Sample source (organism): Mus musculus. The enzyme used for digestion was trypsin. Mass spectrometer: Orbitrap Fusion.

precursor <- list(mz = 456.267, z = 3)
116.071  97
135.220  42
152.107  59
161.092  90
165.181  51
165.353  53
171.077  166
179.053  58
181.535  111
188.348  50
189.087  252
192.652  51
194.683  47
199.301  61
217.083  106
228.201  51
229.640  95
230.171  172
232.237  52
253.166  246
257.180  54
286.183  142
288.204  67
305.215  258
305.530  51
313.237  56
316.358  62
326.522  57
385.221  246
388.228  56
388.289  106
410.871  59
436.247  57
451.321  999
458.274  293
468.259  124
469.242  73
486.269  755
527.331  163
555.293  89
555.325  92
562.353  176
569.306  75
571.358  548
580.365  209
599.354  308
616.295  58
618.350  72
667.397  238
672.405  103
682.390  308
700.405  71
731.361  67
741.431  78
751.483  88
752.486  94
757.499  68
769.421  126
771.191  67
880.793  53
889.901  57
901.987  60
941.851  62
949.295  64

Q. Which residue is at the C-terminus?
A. Lysine, symbol K.

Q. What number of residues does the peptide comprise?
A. The peptide has 9 residues.

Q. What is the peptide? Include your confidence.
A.
1) LRDTLTSEK[TMTpro] - confident, 99%

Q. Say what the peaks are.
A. 161.092: int TS-CO, 171.077: int TS-H2O, 189.087: int TS, 217.083: int DT, 253.166: b2-NH3+, 305.215: tag ion, 385.221: b3+, 451.321: y1+, 458.274: a4+, 468.259: b4-H2O+, 469.242: b4-NH3+, 486.269: b4+, 562.353: y2-H2O+, 571.358: a5+, 580.365: y2+, 599.354: b5+, 618.350: y8-H2O++, 667.397: y3+, 672.405: a6+, 682.390: b6-H2O+, 700.405: b6+, 769.421: b7-H2O+

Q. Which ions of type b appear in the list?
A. b3, b4, b5 and b6.

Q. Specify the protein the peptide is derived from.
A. Calcyclin-binding protein (Cacybp, Q9CXW3), residues 27 to 35.

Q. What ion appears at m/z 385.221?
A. m/z 385.221 is due to b3+, that is, the first 3 residues (LRD), charge 1+.

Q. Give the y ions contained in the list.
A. y1, y2 and y3.